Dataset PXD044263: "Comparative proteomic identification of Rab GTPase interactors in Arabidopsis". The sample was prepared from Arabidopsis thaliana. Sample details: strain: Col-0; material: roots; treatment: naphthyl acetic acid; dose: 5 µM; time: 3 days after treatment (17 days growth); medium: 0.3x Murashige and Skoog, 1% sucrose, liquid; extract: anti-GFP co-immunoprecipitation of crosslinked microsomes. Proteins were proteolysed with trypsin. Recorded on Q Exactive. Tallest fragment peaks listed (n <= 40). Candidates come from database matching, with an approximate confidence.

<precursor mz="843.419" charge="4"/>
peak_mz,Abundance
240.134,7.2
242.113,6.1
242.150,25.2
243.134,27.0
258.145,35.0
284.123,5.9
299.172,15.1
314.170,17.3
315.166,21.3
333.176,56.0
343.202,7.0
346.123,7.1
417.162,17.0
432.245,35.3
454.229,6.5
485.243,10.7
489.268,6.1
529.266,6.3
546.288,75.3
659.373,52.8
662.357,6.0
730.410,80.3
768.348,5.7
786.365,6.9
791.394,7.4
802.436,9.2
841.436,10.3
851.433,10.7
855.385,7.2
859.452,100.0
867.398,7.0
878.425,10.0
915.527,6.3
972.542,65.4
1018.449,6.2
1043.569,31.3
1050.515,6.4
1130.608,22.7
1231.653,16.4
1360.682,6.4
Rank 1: AVATEDAQSYAEKEGLSFIETSALEALNVE[Carbamidomethyl]K
Confidence: 40%
Could also be: n/a
Precursor neutral mass: 3369.647 Da
Peak annotations: EK-H2O internal = 240.134 | b3 = 242.150 | IE internal = 243.134 | EK internal = 258.145 | ALN internal = 299.172 | ALE internal = 314.170 | y2-H2O = 315.166 | y2 = 333.176 | b4 = 343.202 | TED internal = 346.123 | ATED internal = 417.162 | y3 = 432.245 | b5-H2O = 454.229 | y4-NH3 = 529.266 | y4 = 546.288 | y5 = 659.373 | y6 = 730.410 | b8-H2O = 768.348 | b8 = 786.365 | y7-H2O = 841.436 | b9-H2O = 855.385 | y7 = 859.452 | b17-NH3^2 = 867.398 | y8 = 972.542 | b10-H2O = 1018.449 | y9 = 1043.569 | y10 = 1130.608 | y11 = 1231.653 | y12 = 1360.682